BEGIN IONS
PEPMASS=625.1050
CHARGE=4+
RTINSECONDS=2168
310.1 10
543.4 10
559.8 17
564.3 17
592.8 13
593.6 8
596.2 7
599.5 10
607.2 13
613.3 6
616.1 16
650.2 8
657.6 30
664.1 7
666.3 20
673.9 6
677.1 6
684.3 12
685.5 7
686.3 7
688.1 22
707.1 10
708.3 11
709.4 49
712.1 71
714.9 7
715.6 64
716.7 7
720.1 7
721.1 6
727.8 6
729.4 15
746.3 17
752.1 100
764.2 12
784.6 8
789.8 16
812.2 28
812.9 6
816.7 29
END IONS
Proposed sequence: MLQELSRLNVADNTGAKIVGVIR - 99%
Elemental formula: C107H189N33O33S; Calculated mass: 2496.3846 Da; Mass error: +2.5 ppm; Explained intensity: 44%; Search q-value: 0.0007; Source protein: Large ribosomal subunit protein uL14 (rplN, Q4AAF0); Position in protein: 1-23; Taxon: Mesomycoplasma hyopneumoniae; Stretches of unproven order: L5-S6, R7-L8, A11-D12, N13-A16, K17-I18, V19-R23
Peak identities: 543.4 (y5+), 784.6 (y7+), 564.3 (y11++), 657.6 (y13++), 707.1 (y14++), 764.2 (y15++), 599.5 (y17+++), 666.3 (y19+++), 709.4 (y20+++), 752.1 (y21+++), 789.8 (y22+++), 592.8 (b10++), 684.3 (b6-H2O+), 677.1 (b12-H2O++), 812.9 (b15-H2O++)

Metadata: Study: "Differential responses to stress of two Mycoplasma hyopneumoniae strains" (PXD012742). The study covers Mesomycoplasma hyopneumoniae J and Mesomycoplasma hyopneumoniae 7448. Sample details: strain: 7448; treatment: control (no stress). Protease used: trypsin. Fragment spectra were generated by CID and measured on LTQ Orbitrap Elite. MS2 resolution: low (0.5 m/z tolerance).